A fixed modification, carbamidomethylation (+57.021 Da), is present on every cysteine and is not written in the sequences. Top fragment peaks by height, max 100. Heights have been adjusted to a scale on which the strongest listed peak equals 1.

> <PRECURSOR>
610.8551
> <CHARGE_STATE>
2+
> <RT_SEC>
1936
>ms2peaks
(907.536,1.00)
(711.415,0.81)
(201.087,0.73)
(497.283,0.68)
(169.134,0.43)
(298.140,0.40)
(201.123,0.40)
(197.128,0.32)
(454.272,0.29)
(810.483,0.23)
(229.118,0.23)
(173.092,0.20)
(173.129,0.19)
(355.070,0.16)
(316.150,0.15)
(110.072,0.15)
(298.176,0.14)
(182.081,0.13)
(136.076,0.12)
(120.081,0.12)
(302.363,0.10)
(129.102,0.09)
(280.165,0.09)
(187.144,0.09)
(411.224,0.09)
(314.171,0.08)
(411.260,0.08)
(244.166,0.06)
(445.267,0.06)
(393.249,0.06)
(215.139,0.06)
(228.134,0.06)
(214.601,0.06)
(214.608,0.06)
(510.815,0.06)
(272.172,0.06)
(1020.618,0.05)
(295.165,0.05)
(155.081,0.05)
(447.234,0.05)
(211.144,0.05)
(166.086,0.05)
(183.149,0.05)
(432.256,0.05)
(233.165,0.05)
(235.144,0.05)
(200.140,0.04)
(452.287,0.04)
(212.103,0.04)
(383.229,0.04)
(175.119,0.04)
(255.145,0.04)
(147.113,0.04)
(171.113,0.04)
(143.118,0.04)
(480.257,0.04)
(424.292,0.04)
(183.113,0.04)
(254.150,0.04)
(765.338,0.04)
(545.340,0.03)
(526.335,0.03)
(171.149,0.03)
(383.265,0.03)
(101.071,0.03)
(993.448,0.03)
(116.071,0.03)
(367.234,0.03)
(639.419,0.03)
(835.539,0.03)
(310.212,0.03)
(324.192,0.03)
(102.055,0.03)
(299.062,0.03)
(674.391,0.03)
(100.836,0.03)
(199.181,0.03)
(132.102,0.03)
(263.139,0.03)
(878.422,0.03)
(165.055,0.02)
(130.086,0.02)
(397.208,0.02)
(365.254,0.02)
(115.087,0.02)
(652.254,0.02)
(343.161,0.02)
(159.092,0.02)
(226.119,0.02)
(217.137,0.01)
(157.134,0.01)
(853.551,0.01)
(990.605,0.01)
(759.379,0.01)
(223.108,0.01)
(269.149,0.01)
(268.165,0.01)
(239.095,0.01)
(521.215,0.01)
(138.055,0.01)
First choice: AELPVTLPQPR
How sure: high
Other contenders: none
Molecular formula: C55H93N15O16
Calculated mass: 1219.6925 Da
Precursor mass error: +2.6 ppm
Matched intensity: 66%
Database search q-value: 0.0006
Fragment matches: immonium Q (101.071) | immonium E (102.055) | int(PV-CO) (169.134) | a2 (173.092) | int(VT-CO) (173.129) | y1 (175.119) | int(VT-H2O) (183.113) | int(LP-CO) (183.149) | int(TL-CO) (187.144) | int(PV) (197.128) | b2 (201.087) | int(VT) (201.123) | int(LP) (211.144) | int(TL) (215.139) | int(PQ) (226.119) | y2-NH3 (255.145) | y2 (272.172) | int(PVT-H2O) (280.165) | int(PVT) (298.176) | int(LPV) (310.212) | b3 (314.171) | a4 (383.229) | b4 (411.224) | int(LPVT) (411.260) | y8-H2O(2+) (445.267) | y8(2+) (454.272) | y4-NH3 (480.257) | y4 (497.283) | y9(2+) (510.815) | y6 (711.415) | y7 (810.483) | y8 (907.536) | y9 (1020.618)
Looks chimeric with: NLDIIMGCER [z=2] - b2 (228.134) | b3 (343.161) | y4 (521.215) | y5 (652.254) | y6 (765.338) | y7 (878.422) | y8 (993.448)

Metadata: Organism(s): Legionella pneumophila. The proteins underwent trypsin digestion. Fragmentation: HCD; instrument: Q Exactive.